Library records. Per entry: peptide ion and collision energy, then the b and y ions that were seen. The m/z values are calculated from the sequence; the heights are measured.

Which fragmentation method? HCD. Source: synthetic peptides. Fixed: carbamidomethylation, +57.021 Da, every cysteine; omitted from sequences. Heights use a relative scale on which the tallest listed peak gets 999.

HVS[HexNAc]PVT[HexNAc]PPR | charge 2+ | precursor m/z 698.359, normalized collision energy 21
237.135: 999 b2
1159.584: 699 y7
869.473: 330 y6
527.246: 150 b3
369.224: 50 y3
580.296: 50 y7^2
629.830: 50 y8^2

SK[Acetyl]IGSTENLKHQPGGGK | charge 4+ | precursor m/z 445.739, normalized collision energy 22
508.271: 999 y15^3
258.145: 699 b2
470.576: 669 y14^3
705.360: 490 y14^2
415.230: 230 y5
518.288: 210 y10^2
371.229: 190 b3
676.849: 160 y13^2
455.909: 140 b12^3
582.810: 110 y11^2
633.333: 110 y12^2
208.119: 80 y5^2
451.569: 80 y13^3
422.558: 70 y12^3
619.330: 60 b11^2
147.113: 30 y1
318.177: 30 y4
345.861: 30 y10^3
404.725: 30 y8^2
428.250: 30 b4
564.972: 30 y16^3
461.267: 20 y9^2
683.360: 20 b12^2

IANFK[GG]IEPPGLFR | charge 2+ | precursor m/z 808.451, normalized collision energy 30
686.398: 999 y6
928.525: 509 y8
815.441: 470 y7
1170.663: 180 y9
688.378: 170 b5
299.171: 160 b3
659.369: 120 y10^2
930.504: 110 b7
801.462: 80 b6
589.346: 70 y5
185.128: 60 b2
446.240: 60 b4
585.835: 60 y9^2
175.119: 50 y1
1317.731: 50 y10
322.187: 40 y2
591.319: 30 b10^2
716.391: 20 y11^2

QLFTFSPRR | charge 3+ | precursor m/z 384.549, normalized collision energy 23
455.748: 999 y7^2
382.214: 759 y6^2
331.690: 240 y5^2
512.290: 120 y8^2
258.156: 70 y4^2
242.150: 30 b2
175.119: 20 y1
515.305: 10 y4

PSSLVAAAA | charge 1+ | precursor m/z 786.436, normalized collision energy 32
385.208: 999 b4
484.277: 480 b5
272.124: 460 b3
555.314: 380 b6
626.351: 270 b7
185.092: 160 b2
402.235: 40 y5
161.092: 20 y2
232.129: 20 y3
303.166: 20 y4

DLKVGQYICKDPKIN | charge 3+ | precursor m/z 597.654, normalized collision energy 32
471.293: 999 y4
133.061: 549 y1
660.834: 422 b11^2
717.874: 324 y12^2
456.282: 253 b4
246.145: 225 y2
874.445: 225 y7
641.362: 211 b6
668.340: 211 y11^2
773.408: 211 b13^2
781.922: 211 y13^2
804.425: 211 b7
229.118: 169 b2
714.414: 127 y6
586.320: 113 y5
709.361: 113 b12^2
357.213: 98 b3
603.321: 98 b10^2
437.726: 84 y7^2
374.240: 56 y3
917.509: 56 b8
987.529: 56 y8
402.716: 42 b7^2
494.268: 42 y8^2
513.303: 42 b5
575.800: 42 y9^2
321.184: 28 b6^2
357.711: 28 y6^2
829.950: 28 b14^2
1077.540: 28 b9
1205.635: 28 b10
1320.662: 28 b11
639.829: 14 y10^2
1150.593: 14 y9

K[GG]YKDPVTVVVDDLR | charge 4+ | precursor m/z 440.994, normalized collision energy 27
518.257: 999 y4
617.325: 859 y5
288.203: 659 y2
473.753: 390 b7^2
523.287: 350 b8^2
716.394: 300 y6
403.230: 270 y3
946.499: 170 b7
845.452: 120 b6
175.119: 110 y1
1045.568: 110 b8
423.229: 100 b6^2
649.330: 100 b4
309.166: 80 y5^2
373.695: 70 b5^2
406.208: 60 b2
572.822: 50 b9^2
746.383: 50 b5
458.759: 40 y8^2
815.462: 40 y7
534.303: 30 b3
136.074: 20 imm Y
259.632: 20 y4^2

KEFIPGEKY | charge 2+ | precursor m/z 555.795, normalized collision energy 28
593.293: 999 y5
518.297: 440 b4
801.414: 310 b7
310.176: 210 y2
982.488: 210 y8
853.445: 200 y7
258.145: 150 b2
182.081: 110 y1
706.377: 90 y6
405.213: 70 b3
929.509: 70 b8
496.240: 40 y4
672.372: 40 b6
439.219: 20 y3
465.258: 20 b8^2
615.350: 20 b5

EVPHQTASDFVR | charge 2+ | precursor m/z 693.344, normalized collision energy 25
579.289: 999 y10^2
923.458: 80 y8
795.400: 60 y7
530.762: 50 y9^2
1157.570: 50 y10
229.118: 20 b2
421.256: 20 y3
591.289: 20 b5
628.823: 20 y11^2
694.352: 20 y6
1060.517: 20 y9
463.230: 10 b4
623.315: 10 y5

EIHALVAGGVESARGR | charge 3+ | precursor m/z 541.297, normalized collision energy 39
621.849: 999 y13^2
586.331: 929 y12^2
175.119: 569 y1
480.254: 539 y10^2
529.789: 529 y11^2
380.193: 240 b3
444.736: 230 y9^2
959.502: 200 y10
226.119: 170 b4^2
546.311: 130 y5
690.379: 130 y14^2
888.465: 130 y9
273.659: 110 y5^2
451.230: 110 b4
564.314: 90 b5
232.140: 70 y2
675.353: 50 y6
791.441: 50 b8
1058.570: 50 y11
243.134: 40 b2
831.443: 40 y8

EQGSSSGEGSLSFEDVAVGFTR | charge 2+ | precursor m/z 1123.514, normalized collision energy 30
480.257: 999 y4
1227.600: 929 y11
650.362: 649 y6
1484.738: 589 y14
749.430: 450 y7
1140.568: 450 y10
579.325: 400 y5
993.500: 370 y9
1340.684: 370 y12
864.457: 360 y8
1670.802: 210 y16
1427.717: 200 y13
276.167: 130 y2
175.119: 100 y1
1613.781: 100 y15
1757.834: 100 y17
258.108: 90 b2
423.235: 80 y3
1844.866: 70 y18
315.130: 60 b3
402.162: 50 b4
762.290: 50 b8
633.247: 30 b7
1988.920: 30 y20
489.194: 10 b5
576.226: 10 b6
1019.428: 10 b11